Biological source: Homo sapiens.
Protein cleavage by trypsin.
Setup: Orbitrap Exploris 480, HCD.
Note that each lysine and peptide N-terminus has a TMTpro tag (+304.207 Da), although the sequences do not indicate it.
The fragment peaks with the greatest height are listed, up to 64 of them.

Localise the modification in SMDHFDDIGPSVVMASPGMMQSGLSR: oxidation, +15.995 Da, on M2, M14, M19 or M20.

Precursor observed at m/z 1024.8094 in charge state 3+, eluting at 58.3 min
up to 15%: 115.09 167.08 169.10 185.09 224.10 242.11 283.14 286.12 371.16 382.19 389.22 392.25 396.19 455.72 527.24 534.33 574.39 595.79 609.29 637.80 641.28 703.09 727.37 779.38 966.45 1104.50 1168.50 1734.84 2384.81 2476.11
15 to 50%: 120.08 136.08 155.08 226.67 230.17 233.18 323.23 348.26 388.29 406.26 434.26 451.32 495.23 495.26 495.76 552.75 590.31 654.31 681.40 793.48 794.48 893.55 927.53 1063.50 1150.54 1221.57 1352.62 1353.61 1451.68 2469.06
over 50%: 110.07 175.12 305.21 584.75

Take b_7^2+ at 584.75, y_13 at 1352.62 and y_14 at 1451.68: this evidence fits M2 and not M14. M2 accounts for b_7^2+ at 584.75, y_10 at 1063.50 and y_11 at 1150.54, which M19 cannot do. For b_7^2+ at 584.75, y_10 at 1063.50 and y_11 at 1150.54, M2 gives a match and placement on M20 gives none. The site turns out to be M2: SM(ox)DHFDDIGPSVVMASPGMMQSGLSR.

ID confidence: 99%
Fragment ions: 175.12 = y_1, 966.45 = y_9, 1063.50 = y_10, 1150.54 = y_11, 1221.57 = y_12, 1352.62 = y_13, 1451.68 = y_14, 1734.84 = y_17, 392.25 = b_1, 654.31 = b_3, 396.19 = b_4^2+, 527.24 = b_6^2+, 1168.50 = b_7, 584.75 = b_7^2+, 641.28 = b_8^2+, 590.31 = b_3-CH4SO, 727.37 = b_4-CH4SO, 1104.50 = b_7-CH4SO, 224.10 = int. GPS-H2O, 242.11 = int. GPS, 286.12 = int. PGM, 110.07 = H immonium, 120.08 = F immonium, 305.21 = intact tag, 1353.61 = y_13 13C